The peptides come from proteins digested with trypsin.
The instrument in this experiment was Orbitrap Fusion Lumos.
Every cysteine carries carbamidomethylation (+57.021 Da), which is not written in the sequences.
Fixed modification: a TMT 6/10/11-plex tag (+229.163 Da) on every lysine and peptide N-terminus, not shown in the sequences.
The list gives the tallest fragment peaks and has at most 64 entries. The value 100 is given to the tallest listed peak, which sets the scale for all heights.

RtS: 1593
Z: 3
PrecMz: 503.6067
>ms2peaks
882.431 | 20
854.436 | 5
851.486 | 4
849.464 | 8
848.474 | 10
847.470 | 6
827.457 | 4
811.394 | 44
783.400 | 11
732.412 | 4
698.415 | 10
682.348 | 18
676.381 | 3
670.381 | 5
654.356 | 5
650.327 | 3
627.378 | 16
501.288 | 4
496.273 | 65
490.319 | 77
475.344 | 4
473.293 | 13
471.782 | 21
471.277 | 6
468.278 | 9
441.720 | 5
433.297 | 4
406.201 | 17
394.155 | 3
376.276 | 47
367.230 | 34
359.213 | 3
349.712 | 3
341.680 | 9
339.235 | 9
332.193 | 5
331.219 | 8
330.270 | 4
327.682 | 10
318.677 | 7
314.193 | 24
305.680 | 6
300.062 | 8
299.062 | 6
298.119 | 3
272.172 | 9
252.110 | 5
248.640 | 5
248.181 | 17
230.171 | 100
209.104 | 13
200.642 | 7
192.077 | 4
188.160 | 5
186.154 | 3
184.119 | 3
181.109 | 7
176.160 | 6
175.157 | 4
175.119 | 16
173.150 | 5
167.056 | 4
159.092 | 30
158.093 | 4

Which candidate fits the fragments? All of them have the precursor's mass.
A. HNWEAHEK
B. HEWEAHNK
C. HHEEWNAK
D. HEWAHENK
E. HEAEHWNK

It's B: HEWEAHNK. Matched b and y ion counts: 3 for A, 17 for B, 3 for C, 9 for D and 6 for E.

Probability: 99%
Peak assignments:
mz,ion
159.092,imm. W
181.109,internal AH-CO
184.119,b1++
209.104,internal AH
230.171,tag ion
248.640,b2++
252.110,internal HN
305.680,y3-NH3++
314.193,y3++
339.235,a1+
341.680,b3++
349.712,y4++
367.230,b1+
376.276,y1+
406.201,b4++
441.720,b5++
468.278,a2+
473.293,y2-NH3+
490.319,y2+
496.273,b2+
627.378,y3+
654.356,a3+
682.348,b3+
698.415,y4+
783.400,a4+
811.394,b4+
827.457,y5+
854.436,a5+
882.431,b5+